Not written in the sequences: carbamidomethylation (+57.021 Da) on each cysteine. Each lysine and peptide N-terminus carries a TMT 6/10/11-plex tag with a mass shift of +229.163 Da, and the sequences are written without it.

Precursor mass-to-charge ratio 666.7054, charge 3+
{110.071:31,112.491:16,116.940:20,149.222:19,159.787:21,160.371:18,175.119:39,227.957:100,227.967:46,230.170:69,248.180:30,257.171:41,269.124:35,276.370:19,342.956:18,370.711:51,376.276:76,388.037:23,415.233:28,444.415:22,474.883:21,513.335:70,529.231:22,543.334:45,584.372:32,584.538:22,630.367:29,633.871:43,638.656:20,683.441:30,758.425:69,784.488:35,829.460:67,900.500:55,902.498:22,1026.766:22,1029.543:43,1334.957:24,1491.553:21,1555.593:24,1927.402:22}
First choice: LEASQAAENATVAHK, firm
PTMs: only the fixed ones; Formula: C80[13C]8H146N22[15N]2O28; Bond coverage: 11 of 14; Protein: Nucleolar complex protein 1 (Noc1, Q9VTE6); Taxon: Drosophila melanogaster; Order taken from the database: L1-A3, N9-A10
Fragment ions:
{110.071:31 imm(H),112.491:16 ?,116.940:20 ?,149.222:19 ?,159.787:21 ?,160.371:18 ?,175.119:39 ?,227.957:100 ?,227.967:46 ?,230.170:69 cleaved tag,248.180:30 ?,257.171:41 y2++,269.124:35 ?,276.370:19 ?,342.956:18 ?,370.711:51 ?,376.276:76 y1,388.037:23 ?,415.233:28 ?,444.415:22 ?,474.883:21 ?,513.335:70 y2,529.231:22 ?,543.334:45 b3,584.372:32 y3,584.538:22 ?,630.367:29 b4,633.871:43 ?,638.656:20 ?,683.441:30 y4,758.425:69 b5,784.488:35 y5,829.460:67 b6,900.500:55 b7,902.498:22 ?,1026.766:22 ?,1029.543:43 b8,1334.957:24 ?,1491.553:21 ?,1555.593:24 ?,1927.402:22 ?}

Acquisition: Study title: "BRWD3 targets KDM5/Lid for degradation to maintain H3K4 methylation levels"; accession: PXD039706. The sample analysed here came from Drosophila melanogaster. Sample conditions: material: embryos; time: 18-24 h after egg laying; extract: anti-HA immunoprecipitation; mixed conditions: BRWD3-HA IP and Oregon-R control IP, 3 replicates each. Peptides were produced with trypsin as the protease. Mass spectrometer: Orbitrap Fusion. Fragmentation method: HCD.